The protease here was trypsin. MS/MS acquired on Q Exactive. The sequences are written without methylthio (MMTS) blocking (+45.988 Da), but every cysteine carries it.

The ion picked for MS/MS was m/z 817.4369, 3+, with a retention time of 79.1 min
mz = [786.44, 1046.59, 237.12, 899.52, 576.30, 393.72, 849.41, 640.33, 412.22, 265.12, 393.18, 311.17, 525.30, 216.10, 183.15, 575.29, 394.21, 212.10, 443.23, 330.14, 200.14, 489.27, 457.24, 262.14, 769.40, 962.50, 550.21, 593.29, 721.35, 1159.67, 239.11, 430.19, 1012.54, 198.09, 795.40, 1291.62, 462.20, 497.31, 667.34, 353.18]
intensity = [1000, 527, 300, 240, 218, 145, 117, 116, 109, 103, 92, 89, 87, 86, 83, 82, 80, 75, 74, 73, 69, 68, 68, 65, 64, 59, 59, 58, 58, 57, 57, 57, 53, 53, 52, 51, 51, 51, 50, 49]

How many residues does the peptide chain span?
Peptide length = 21 residues.

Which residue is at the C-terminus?
Lysine, i.e. K.

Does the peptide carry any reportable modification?
No, none to report.

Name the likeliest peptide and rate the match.
TYQSLQQLSQNIFLPISNIDK
Confidence: 99%

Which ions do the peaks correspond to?
198.09 = int. QS-H2O, 216.10 = int. QS, 237.12 = a2, 262.14 = y2, 265.12 = b2, 330.14 = int. SQN, 393.18 = b3, 393.72 = y7^2, 412.22 = int. PISN, 430.19 = int. SNID, 443.23 = int. LSQN, 457.24 = int. QSLQ, 462.20 = b4-H2O, 489.27 = y4, 525.30 = int. PISNI, 575.29 = b5-H2O, 576.30 = y5, 593.29 = b5, 640.33 = int. PISNID, 721.35 = b6, 769.40 = y7-NH3, 786.44 = y7, 849.41 = b7, 899.52 = y8, 962.50 = b8, 1046.59 = y9, 1159.67 = y10, 1291.62 = b11

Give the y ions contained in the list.
y2, y4, y5, y7, y8, y9 and y10.